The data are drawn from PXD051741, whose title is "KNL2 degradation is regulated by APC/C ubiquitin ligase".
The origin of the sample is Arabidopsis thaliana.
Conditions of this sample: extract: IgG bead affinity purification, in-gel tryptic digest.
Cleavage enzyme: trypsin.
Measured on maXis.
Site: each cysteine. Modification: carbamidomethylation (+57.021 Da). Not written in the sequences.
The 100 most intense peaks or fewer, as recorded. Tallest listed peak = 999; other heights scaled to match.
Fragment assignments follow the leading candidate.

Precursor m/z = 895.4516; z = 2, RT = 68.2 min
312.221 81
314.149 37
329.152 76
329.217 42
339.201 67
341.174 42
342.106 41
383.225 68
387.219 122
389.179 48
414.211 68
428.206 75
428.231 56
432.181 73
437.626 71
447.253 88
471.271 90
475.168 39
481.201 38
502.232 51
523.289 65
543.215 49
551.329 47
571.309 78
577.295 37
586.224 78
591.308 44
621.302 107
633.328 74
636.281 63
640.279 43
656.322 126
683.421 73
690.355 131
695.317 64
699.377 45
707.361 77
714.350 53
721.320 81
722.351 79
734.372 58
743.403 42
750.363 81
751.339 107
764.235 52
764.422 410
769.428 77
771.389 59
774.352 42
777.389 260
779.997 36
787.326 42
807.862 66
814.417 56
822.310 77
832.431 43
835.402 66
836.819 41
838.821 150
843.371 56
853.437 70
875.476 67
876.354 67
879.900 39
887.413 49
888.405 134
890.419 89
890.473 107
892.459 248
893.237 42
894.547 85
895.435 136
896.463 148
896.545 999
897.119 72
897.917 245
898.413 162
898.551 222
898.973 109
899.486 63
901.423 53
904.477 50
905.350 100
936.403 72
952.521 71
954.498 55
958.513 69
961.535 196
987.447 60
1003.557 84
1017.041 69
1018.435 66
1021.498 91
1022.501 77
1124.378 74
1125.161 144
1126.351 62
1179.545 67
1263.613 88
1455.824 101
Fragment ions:
- y_5, 621.302
- y_6, 722.351
- y_8, 892.459
- y_9, 1021.498
- y_11, 1263.613
- b_6, 656.322
- y_3-18, 387.219
- y_9 M+1, 1022.501
Peptide: IDGIQELEAVTSEMVR, 0.90
Calculated mass: 1788.8928 Da
Error: -2.3 ppm
Matched intensity: 10%
Source protein: Phytochrome A (PHYA, P14712)
Measured neutral mass: 1788.889 Da
Order taken from the database: I1-Q5, A9-V10, S12-R16